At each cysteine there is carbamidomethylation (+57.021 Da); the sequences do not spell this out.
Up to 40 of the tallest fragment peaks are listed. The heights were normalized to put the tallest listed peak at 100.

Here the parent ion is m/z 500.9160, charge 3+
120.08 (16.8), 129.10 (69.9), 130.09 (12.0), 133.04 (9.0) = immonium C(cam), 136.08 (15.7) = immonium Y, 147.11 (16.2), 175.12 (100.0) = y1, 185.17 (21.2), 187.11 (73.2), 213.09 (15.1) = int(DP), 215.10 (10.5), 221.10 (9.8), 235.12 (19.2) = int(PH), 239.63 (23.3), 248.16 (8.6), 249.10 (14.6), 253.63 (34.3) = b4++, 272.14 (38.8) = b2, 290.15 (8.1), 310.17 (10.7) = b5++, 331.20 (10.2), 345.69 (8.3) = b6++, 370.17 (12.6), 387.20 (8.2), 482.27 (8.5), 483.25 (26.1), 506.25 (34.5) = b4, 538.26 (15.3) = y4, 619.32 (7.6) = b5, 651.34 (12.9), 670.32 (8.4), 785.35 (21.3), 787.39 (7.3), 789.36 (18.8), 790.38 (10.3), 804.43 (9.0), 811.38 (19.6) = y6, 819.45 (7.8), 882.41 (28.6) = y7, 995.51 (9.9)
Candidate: RDPHLACIAYER, probability 99%
Calculated monoisotopic mass: 1499.7303 Da
Precursor mass error: -2.8 ppm
Intensity explained: 44%
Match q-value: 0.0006
Neutral mass: 1499.726 Da

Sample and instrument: Enzyme: trypsin. Which instrument? Q Exactive HF.